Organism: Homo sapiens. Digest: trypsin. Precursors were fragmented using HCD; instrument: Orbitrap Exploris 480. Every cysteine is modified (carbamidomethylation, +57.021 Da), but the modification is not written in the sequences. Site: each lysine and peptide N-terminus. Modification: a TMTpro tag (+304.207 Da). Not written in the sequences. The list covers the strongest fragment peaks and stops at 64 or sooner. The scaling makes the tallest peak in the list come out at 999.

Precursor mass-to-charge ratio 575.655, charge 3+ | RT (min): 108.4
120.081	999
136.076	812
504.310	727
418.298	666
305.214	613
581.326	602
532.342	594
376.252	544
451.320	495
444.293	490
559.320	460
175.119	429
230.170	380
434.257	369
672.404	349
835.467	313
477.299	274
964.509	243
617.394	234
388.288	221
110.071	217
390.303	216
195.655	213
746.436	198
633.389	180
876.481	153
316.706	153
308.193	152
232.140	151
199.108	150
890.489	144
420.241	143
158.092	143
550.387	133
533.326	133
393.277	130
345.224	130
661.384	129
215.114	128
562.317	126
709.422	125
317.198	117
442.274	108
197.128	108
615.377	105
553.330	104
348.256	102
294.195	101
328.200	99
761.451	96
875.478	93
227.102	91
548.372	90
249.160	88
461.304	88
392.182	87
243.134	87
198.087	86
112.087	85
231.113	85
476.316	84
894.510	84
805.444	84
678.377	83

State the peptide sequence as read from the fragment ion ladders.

The 3+ precursor at m/z 575.655 corresponds to a neutral mass of 1723.943 Da.

y ladder (C-terminus first), start = water + proton (19.018):
y1 175.119: +156.101 = R
y2 232.140: +57.021 = G
y3 345.224: +113.084 = L/I
y4 444.293: +99.069 = V
y5 559.320: +115.027 = D
y6 672.404: +113.084 = L/I
y7 835.467: +163.063 = Y
y8 964.509: +129.042 = E
Remaining mass between the last y ion and MH+: 760.44 = residues left unassigned

b ladder as read from the N-terminus, with a proton (1.007) as the base:
b1 418.298: +417.291 = L/I with the terminal +304.21
b2 532.342: +114.044 = N
b3 633.389: +101.047 = T
b4 761.451: +128.062 = Q
b5 890.489: +129.038 = E

Peptide: INTQEYLDVLGR | calculated mass: 1723.943 Da. Note that the steps do not separate L from I.

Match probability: 99%
Fragment annotation: imm Y at 136.076 | b1 at 418.298 | intact tag at 305.214 | b2 at 532.342 | y4 at 444.293 | y5 at 559.320 | y1 at 175.119 | y6 at 672.404 | y7 at 835.467 | y8 at 964.509 | a1 at 390.303 | b3 at 633.389 | y2 at 232.140 | b5 at 890.489 | y1-NH3 at 158.092 | y3 at 345.224 | y2-NH3 at 215.114 | b3-H2O at 615.377 | y3-NH3 at 328.200 | b4 at 761.451 | YLD internal at 392.182 | imm R-NH3 at 112.087